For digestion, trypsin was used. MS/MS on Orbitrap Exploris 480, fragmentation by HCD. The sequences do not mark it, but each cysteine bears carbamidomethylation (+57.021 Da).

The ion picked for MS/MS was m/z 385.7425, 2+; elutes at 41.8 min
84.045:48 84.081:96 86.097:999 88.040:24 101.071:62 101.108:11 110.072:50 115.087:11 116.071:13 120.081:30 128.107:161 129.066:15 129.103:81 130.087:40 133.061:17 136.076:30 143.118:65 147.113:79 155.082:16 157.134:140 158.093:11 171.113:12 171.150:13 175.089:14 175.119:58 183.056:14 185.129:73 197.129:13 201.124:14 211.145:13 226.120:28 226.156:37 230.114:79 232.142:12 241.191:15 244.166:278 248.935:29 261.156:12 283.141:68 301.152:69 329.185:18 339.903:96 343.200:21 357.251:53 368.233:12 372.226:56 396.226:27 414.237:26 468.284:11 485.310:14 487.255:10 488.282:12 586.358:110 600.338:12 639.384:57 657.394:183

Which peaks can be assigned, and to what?
147.113: y1+ +K
244.166: y2+ +P
357.251: y3+ +L
485.310: y4+ +Q
586.358: y5+ +T
657.394: y6+ +A
185.129: b2+ +IA
414.237: b4+ +TQ
129.103: y1-H2O+
130.087: y1-NH3+
226.156: y2-H2O+
468.284: y4-NH3+
639.384: y6-H2O+
396.226: b4-H2O+
157.134: a2+
211.145: int LP
230.114: int TQ
283.141: int ATQ-H2O
301.152: int ATQ
343.200: int TQL
84.045: imm Q-NH3
84.081: imm K-NH3
86.097: imm L/I
101.071: imm Q
101.108: imm K

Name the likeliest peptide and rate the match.
IATQLPK (prob. 99%)

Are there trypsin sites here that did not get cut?
Missed cleavages: none.